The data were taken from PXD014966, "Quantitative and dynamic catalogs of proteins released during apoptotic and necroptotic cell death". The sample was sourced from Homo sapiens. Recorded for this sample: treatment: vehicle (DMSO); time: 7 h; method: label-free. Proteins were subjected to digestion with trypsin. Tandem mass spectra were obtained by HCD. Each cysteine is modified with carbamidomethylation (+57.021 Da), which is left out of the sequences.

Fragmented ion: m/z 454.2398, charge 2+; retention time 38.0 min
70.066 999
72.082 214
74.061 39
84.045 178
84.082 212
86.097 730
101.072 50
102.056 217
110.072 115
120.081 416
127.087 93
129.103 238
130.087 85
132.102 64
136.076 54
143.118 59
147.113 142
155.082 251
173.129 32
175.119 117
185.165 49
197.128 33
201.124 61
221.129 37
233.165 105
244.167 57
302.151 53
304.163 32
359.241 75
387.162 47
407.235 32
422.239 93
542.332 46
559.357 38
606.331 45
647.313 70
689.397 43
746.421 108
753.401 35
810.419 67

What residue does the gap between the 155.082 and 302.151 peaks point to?
Spacing 147.069 -> phenylalanine (F), residue mass 147.068.

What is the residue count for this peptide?
The peptide has 8 residues.

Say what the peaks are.
70.066 is imm(P), 84.045 is imm(Q-NH3), 84.082 is imm(K-NH3), 86.097 is imm(L/I), 101.072 is imm(Q), 120.081 is imm(F), 127.087 is a2, 129.103 is y1-H2O, 130.087 is y1-NH3, 147.113 is y1, 155.082 is b2, 302.151 is b3, 407.235 is y3, 422.239 is p-CH4SO++, 542.332 is y5-CH4SO, 606.331 is y5, 689.397 is y6-CH4SO, 746.421 is y7-CH4SO, 753.401 is y6, 810.419 is y7

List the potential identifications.
PGFAQM(ox)LK - confident, 99%

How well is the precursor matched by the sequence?
Since the calculated m/z is 454.2389, the error works out to +1.9 ppm.

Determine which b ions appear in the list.
b2 and b3.